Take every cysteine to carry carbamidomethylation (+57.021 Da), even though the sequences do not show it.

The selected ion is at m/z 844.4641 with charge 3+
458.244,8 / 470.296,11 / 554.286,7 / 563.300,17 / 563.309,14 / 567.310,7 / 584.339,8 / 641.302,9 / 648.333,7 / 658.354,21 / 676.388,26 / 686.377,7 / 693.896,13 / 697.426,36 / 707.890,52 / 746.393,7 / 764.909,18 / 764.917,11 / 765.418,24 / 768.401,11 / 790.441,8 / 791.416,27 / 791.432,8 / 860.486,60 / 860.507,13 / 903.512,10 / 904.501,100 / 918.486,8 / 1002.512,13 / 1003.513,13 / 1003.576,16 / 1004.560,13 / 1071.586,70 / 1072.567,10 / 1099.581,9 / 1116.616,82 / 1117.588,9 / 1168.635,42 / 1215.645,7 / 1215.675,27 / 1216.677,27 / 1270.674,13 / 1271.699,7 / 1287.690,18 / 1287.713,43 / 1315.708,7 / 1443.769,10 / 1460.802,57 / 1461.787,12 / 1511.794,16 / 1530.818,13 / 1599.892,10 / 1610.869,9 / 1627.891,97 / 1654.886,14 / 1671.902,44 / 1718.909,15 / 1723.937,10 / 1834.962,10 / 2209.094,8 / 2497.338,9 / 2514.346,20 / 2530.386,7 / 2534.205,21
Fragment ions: internal NPFV (458.244) | b4 (470.296) | y5 (563.300) | b5-NH3 (567.310) | b5 (584.339) | b11²⁺ (658.354) | y6 (676.388) | b6 (697.426) | b12²⁺ (707.890) | b13²⁺ (764.909) | b13²⁺ iso1 (765.418) | y7 (791.416) | b7 (860.486) | y8 (904.501) | y9 (1003.576) | b9 (1071.586) | b10 (1168.635) | y11 (1216.677) | a11 (1287.713) | b11 (1315.708) | y13-NH3 (1443.769) | y13 (1460.802) | b13-NH3 (1511.794) | a14 (1599.892) | b14-NH3 (1610.869) | b14 (1627.891) | y15-NH3 (1654.886) | y15 (1671.902) | b15-NH3 (1723.937) | y16 (1834.962)
Best match: KEVINLYPNPFVNVIN(deam)ITDISK (0.99)
Modifications: deamidation on N16 | Intensity explained: 66% | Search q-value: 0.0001 | Taxon: Chryseobacterium nematophagum | Residues the ladder does not order: K1-I4, P8-N9, T18-K22

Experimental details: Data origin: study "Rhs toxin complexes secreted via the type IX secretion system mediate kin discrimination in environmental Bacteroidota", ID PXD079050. Taxon: Chryseobacterium nematophagum. The protease here was trypsin. Spectra were acquired on timsTOF HT.